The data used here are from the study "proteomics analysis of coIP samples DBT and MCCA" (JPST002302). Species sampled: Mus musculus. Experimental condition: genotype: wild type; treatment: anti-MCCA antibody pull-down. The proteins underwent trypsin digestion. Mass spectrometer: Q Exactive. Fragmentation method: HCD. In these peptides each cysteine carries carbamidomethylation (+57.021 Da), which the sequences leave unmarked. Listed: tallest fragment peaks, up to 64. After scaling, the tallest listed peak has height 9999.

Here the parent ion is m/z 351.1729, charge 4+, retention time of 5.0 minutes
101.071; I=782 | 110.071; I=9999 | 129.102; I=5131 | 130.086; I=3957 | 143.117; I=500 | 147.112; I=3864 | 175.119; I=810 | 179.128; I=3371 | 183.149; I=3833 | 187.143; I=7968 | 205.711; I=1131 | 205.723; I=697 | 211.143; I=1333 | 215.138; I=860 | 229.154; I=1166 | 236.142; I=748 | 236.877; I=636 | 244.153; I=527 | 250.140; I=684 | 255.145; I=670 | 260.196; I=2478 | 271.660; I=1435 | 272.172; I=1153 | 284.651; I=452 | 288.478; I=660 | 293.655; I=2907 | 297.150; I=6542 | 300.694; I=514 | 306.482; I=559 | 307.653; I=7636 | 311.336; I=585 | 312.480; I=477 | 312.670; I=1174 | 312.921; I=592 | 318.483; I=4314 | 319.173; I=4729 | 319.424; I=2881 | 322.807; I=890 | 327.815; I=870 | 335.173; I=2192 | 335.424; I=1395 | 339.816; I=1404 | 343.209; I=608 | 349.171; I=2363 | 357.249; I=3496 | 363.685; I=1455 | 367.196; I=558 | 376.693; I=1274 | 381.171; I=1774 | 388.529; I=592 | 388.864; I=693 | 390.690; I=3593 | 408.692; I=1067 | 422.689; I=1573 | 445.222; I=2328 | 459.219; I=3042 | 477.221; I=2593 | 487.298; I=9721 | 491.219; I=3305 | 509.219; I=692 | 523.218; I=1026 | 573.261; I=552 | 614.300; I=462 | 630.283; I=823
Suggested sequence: RRGEDM[Oxidation]M[Oxidation]HPLK
Match confidence: near certain
Not ruled out: -
Modified residues: oxidation on M6 and oxidation on M7; Molecular formula: C56H96N20O18S2; Calculated monoisotopic mass: 1400.6653 Da; Error: -2.0 ppm; Share of listed intensity explained: 34%; Cleavages seen: 6 of 10; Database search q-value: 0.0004; From protein: DnaJ homolog subfamily A member 2 (Dnaja2, Q9QYJ0); Residues whose order the peaks leave open: R1-E4, M7-H8
Fragment annotation:
y1: 147.11
y2: 260.20
y3: 357.25
y3²⁺: 179.13
b4²⁺: 250.14
b5: 614.30
b5²⁺: 307.65
b6²⁺: 381.17
b8²⁺: 523.22
y1-H2O: 129.10
y1-NH3: 130.09
precursor-CH4SO⁴⁺: 335.17
Imm-H: 110.07
precursor-CH4SO⁴⁺ 13C: 335.42